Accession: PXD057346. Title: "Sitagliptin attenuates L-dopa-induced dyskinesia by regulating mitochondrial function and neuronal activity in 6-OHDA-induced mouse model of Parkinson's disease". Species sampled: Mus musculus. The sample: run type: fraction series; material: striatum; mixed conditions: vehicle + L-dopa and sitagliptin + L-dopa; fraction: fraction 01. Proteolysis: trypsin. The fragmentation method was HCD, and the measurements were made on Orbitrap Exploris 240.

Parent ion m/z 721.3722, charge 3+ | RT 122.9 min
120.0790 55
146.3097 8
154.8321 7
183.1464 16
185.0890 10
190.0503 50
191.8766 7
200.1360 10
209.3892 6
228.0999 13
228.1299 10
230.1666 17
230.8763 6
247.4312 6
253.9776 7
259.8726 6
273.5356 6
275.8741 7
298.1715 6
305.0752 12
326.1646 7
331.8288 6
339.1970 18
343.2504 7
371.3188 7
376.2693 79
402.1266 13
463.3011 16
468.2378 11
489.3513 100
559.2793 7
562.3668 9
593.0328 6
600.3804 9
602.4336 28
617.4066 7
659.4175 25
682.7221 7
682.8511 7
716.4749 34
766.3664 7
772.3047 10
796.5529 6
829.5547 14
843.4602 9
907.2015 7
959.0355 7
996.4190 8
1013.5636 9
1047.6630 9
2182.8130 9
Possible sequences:
1) (+42.01)-M(+15.99)DPLQEANGTFALNLLK(+229.16) (99%)
PTMs: acetylation on the N-terminus, oxidation on M1 and a TMT 6/10/11-plex tag on K17
Formula: C93[13C]4H157N22[15N]O30S
Precursor error: -15.9 ppm
Bond coverage: 10 of 16
Measured neutral mass: 2161.095 Da
Order not shown by the fragments: L4-E6, A7-T10, F11-A12
Fragment annotation: 120.08 F immonium | 190.05 b1 | 200.14 internal LN-CO | 228.13 internal LN | 230.17 intact tag | 305.08 b2 | 326.16 internal DPL | 339.20 internal PLQ | 376.27 y1 | 402.13 b3 | 468.24 internal PLQE | 489.35 y2 | 602.43 y3 | 716.47 y4 | 772.30 b6 | 829.55 y5 | 1047.66 y7